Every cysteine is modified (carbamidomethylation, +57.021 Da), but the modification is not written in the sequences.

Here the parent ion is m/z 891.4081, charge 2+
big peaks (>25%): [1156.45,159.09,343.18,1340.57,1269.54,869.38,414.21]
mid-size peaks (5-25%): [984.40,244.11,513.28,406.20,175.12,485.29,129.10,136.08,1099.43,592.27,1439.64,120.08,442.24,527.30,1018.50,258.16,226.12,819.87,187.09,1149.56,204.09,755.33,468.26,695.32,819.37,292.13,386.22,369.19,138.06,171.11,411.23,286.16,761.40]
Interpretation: VGWVAIGDDNYGEGSSR
P(correct): 99%
Could also be: nothing close
Precursor mass error: +0.0 ppm; Intensity explained: 79%; Organism: Tenebrio molitor; Observed mass: 1780.802 Da
Fragment matches: {"y1": 175.12, "y4": 406.20, "y6": 592.27, "y7": 755.33, "y8": 869.38, "y9": 984.40, "y10": 1099.43, "y11": 1156.45, "y12": 1269.54, "y13": 1340.57, "y14": 1439.64, "b3": 343.18, "b4": 442.24, "b5": 513.28, "a2": 129.10, "a5": 485.29, "int. VA": 171.11, "int. GW": 244.11, "int. WV-CO": 258.16, "int. WV": 286.16, "Y immonium": 136.08, "W immonium": 159.09}

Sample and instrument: The sample comes from Tenebrio molitor. Experimental condition: material: ovary; time: 1 days post-eclosion. The peptides come from proteins digested with trypsin. MS/MS on Q Exactive HF, fragmentation by HCD.